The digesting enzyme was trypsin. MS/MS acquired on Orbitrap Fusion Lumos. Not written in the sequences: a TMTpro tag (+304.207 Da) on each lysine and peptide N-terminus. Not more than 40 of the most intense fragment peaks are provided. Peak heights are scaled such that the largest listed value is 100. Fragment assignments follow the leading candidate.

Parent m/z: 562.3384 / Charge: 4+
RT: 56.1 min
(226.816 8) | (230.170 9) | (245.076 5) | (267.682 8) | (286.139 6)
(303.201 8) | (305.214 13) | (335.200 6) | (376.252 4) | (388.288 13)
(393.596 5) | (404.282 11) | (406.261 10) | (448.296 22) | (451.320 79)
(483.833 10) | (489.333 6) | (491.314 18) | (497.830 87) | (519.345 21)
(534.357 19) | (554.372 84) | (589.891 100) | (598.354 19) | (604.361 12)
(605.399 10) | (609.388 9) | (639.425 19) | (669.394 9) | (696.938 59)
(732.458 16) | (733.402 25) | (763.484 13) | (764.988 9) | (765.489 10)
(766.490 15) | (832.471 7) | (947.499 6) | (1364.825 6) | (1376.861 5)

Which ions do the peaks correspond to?
y_1 451.32; y_2 598.35; y_3 669.39; y_3^2 335.20; b_3^2 448.30; b_4^2 497.83; b_5^2 554.37; b_6^2 589.89; b_7^2 639.43; b_8^2 696.94; b_9^2 732.46; y_2-64 534.36; y_3-64^2 303.20; internal AVD 286.14; intact tag 305.21

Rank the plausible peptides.
KGTVIAVDANAM[Oxidation]K
Confidence: 99%
Looks chimeric with: LADEVDESAK (3+), giving b_2 489.33; b_3 604.36; y_3 609.39; b_4 733.40; b_5 832.47; b_6 947.50